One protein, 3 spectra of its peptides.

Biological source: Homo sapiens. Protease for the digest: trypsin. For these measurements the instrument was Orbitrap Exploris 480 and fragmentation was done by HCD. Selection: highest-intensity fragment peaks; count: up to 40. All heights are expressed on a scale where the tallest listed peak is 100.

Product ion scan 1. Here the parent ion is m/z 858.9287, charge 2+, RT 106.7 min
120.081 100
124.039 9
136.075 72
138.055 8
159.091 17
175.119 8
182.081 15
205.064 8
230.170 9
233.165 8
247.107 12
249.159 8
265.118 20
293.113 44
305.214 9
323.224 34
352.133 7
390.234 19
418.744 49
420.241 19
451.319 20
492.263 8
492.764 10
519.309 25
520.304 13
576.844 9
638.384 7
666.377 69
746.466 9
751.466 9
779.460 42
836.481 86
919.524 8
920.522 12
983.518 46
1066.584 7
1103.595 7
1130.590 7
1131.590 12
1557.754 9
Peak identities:
m/z 182.08: y1 +Y
m/z 420.24: b1 +[TMTpro]-D
m/z 519.31: b2 +V
m/z 666.38: b3 +F
m/z 779.46: b4 +L
m/z 836.48: b5 +G
m/z 983.52: b6 +M[Oxidation]
m/z 1130.59: b7 +F
m/z 293.11: y2-H2O
m/z 919.52: b6-CH4SO
m/z 1066.58: b7-CH4SO
m/z 638.38: a3
m/z 751.47: a4
m/z 205.06: internal GM[Oxidation]
m/z 352.13: internal GM[Oxidation]F
m/z 120.08: imm. F
m/z 136.08: imm. Y
m/z 305.21: whole tag
Call: [TMTpro]-DVFLGM[Oxidation]FLYEY (confidence 99%)

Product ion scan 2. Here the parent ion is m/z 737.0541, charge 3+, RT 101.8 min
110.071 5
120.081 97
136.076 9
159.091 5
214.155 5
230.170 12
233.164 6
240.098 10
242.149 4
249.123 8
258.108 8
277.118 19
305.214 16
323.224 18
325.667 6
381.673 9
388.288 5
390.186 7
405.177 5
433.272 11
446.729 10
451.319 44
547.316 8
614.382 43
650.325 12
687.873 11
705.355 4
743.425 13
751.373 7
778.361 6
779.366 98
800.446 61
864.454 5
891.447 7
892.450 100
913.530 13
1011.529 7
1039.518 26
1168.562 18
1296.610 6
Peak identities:
m/z 451.32: y1 +K[TMTpro]
m/z 614.38: y2 +Y
m/z 743.43: y3 +E
m/z 800.45: y4 +G
m/z 913.53: y5 +L
m/z 433.27: b1 +[TMTpro]-Q
m/z 547.32: b2 +N
m/z 650.33: b3 +C
m/z 779.37: b4 +E
m/z 892.45: b5 +L
m/z 1039.52: b6 +F
m/z 1168.56: b7 +E
m/z 1296.61: b8 +Q
m/z 751.37: a4
m/z 864.45: a5
m/z 1011.53: a6
m/z 214.16: internal QL-CO
m/z 240.10: internal EQ-H2O
m/z 242.15: internal QL
m/z 249.12: internal FE-CO
m/z 258.11: internal EQ
m/z 277.12: internal FE
m/z 405.18: internal FEQ
m/z 120.08: imm. F
m/z 136.08: imm. Y
m/z 305.21: whole tag
Call: [TMTpro]-QNCELFEQLGEYK[TMTpro] (confidence 99%)

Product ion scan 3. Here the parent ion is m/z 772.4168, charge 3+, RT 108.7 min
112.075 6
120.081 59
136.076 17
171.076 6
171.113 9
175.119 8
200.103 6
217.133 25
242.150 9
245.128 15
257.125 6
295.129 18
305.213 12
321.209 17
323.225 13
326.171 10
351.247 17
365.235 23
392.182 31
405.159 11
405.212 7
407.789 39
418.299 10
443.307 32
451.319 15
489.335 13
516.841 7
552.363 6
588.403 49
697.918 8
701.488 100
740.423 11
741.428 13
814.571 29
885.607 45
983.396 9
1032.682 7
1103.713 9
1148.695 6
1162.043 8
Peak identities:
m/z 295.13: y2 +FE
m/z 392.18: y3 +P
m/z 489.34: b2 +[TMTpro]-AL
m/z 588.40: b3 +V
m/z 701.49: b4 +L
m/z 814.57: b5 +I
m/z 885.61: b6 +A
m/z 1032.68: b7 +F
m/z 1103.71: b8 +A
m/z 200.10: internal AQ
m/z 217.13: internal PF-CO
m/z 242.15: internal LQ
m/z 245.13: internal PF
m/z 257.13: internal QQ
m/z 405.16: internal C[Carbamidomethyl]PF
m/z 405.21: internal QYL
m/z 120.08: imm. F
m/z 136.08: imm. Y
m/z 305.21: whole tag
Call: [TMTpro]-ALVLIAFAQYLQQC[Carbamidomethyl]PFE (confidence 98%)

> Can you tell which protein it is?
Albumin (ALB, P02768).

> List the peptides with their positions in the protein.
ALVLIAFAQYLQQCPFE (45-61), DVFLGMFLYEY (348-358), QNCELFEQLGEYK (414-426).

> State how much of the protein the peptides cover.
Coverage: 41 of 609 residues, 7%.